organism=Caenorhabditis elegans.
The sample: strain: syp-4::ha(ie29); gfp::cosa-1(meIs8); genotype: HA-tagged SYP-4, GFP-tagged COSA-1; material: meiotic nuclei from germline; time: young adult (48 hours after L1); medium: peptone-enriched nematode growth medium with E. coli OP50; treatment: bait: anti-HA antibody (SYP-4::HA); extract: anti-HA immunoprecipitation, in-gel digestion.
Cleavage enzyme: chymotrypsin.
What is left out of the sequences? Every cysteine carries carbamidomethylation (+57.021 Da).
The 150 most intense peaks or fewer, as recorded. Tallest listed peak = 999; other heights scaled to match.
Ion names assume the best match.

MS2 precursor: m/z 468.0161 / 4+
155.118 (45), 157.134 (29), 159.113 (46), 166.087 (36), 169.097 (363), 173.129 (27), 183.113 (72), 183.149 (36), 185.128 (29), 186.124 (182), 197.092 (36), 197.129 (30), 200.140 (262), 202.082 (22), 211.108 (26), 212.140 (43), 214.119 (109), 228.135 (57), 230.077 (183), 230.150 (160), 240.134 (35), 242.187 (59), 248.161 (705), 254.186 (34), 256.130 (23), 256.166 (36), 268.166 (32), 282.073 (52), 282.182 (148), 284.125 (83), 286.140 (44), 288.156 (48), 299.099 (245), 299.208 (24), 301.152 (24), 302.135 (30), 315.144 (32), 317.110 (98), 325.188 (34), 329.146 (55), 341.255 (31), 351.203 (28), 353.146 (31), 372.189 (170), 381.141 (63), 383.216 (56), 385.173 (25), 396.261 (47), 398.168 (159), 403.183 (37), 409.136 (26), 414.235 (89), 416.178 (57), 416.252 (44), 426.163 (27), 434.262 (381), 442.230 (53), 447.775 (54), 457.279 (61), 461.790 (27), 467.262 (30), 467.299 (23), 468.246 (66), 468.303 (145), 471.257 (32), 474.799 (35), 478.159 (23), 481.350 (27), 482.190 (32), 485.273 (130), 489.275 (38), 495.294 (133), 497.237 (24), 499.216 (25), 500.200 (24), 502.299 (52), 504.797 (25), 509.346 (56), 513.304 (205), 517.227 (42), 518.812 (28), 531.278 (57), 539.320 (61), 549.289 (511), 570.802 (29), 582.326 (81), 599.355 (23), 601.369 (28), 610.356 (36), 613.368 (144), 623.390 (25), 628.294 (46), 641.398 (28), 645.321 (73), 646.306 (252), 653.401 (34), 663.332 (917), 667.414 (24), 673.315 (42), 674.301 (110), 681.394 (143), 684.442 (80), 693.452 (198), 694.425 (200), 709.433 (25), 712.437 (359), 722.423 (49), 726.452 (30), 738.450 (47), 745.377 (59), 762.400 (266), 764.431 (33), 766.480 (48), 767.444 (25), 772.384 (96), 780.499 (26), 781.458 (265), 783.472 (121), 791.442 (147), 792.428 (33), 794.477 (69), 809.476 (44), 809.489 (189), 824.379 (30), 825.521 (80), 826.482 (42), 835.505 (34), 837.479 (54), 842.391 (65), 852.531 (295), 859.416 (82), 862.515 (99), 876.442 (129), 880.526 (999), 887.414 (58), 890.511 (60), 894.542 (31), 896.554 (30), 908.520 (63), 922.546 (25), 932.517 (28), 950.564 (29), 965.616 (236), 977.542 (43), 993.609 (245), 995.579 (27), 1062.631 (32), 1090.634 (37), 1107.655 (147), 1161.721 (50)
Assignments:
248.16 → y2
434.26 → y4
549.29 → y5
663.33 → y6
762.40 → y7
876.44 → y8
200.14 → b2
372.19 → b4
485.27 → b5
613.37 → b6
712.44 → b7
809.49 → b8
880.53 → b9
993.61 → b10
1107.66 → b11
230.15 → y2-H2O
416.25 → y4-H2O
531.28 → y5-H2O
645.32 → y6-H2O
646.31 → y6-NH3
745.38 → y7-NH3
859.42 → y8-NH3
570.80 → y11-NH3 2+
890.51 → y17-H2O 2+
183.11 → b2-NH3
240.13 → b3-NH3
694.43 → b7-H2O
862.52 → b9-H2O
1090.63 → b11-NH3
457.28 → a5
684.44 → a7
852.53 → a9
965.62 → a10
157.13 → int AI-CO
169.10 → int PA
185.13 → int AI
186.12 → int KG
197.13 → int VP
202.08 → int ND-CO
214.12 → int NV
228.14 → int IN
230.08 → int ND
242.19 → int LK
268.17 → int VPA
282.18 → int PAI
284.13 → int DSV-H2O
286.14 → int GDL
288.16 → int SVT
299.10 → int NDS-H2O
301.15 → int KGD
302.14 → int DSV
317.11 → int NDS
329.15 → int VND
341.26 → int LKV
396.26 → int KVPA
403.18 → int DSVT
414.24 → int KGDL
416.18 → int VNDS
495.29 → int PAINV
Rank 1: AKGDLKVPAINVNDSVTK
Confidence: almost certain
Modified residues: none | Formula: C81H141N23O27 | Bonds covered: 13 of 17 | Source protein: Adenosylhomocysteinase (ahcy-1, P27604) | Protein positions: 171-188 | Species: Caenorhabditis elegans | Termini: one end was not made by the enzyme